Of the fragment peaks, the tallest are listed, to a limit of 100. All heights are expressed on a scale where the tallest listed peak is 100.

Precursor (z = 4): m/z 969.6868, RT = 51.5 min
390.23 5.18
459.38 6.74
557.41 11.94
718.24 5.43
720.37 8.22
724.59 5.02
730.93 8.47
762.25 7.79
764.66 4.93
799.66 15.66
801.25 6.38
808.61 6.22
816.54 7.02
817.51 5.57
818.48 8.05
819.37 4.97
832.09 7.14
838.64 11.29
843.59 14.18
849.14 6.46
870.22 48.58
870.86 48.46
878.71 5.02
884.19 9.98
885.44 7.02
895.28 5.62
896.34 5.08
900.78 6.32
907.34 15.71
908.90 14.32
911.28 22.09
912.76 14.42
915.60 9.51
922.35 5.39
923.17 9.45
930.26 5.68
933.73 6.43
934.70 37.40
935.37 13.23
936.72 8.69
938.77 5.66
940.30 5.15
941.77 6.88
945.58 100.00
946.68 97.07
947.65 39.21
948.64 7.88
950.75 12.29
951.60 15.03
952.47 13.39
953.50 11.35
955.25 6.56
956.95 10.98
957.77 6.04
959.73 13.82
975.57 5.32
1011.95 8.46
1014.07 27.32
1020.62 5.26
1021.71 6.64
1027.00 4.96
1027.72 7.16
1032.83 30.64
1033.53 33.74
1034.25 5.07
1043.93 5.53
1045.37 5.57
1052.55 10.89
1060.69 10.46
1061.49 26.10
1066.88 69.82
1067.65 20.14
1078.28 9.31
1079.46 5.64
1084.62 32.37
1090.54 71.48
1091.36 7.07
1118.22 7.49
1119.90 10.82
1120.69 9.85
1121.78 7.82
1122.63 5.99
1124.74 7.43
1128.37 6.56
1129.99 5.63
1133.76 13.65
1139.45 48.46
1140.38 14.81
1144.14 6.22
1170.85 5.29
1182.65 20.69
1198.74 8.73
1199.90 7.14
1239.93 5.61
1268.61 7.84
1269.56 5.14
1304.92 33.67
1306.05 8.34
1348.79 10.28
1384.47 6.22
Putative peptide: MSLEFATGDSTQPN[+0.9840]GGLSHTGTPKPPGVQM[+15.9949]DQPC[+57.0215]C[+57.0215]R, low or MSLEFATGDSTQPNGGLSHTGTPKPPGVQM[+15.9949]DQPC[+57.0215]C[+57.0215]R picked at isotope +1, very low
Labelled peaks for the first candidate: y5 (720.37), y12²⁺ (730.93), y22³⁺ (799.66), b25³⁺ (838.64), y14²⁺ (843.59), y24³⁺ (870.22), b26³⁺ (870.86), y28³⁺ (1014.07), y30³⁺ (1066.88), y31³⁺ (1090.54), y32³⁺ (1139.45), y22²⁺ (1198.74), b12 (1268.61), b12 isotope (1269.56), y24²⁺ (1304.92)

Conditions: Species sampled: Mus musculus. Sample details: run type: fraction series; material: brain; extract: whole proteome, in-gel tryptic digest; fraction: 8. Proteins were digested with trypsin. Instrument: LTQ Orbitrap (fragmentation by CID). Fragment tolerance: 0.5 m/z.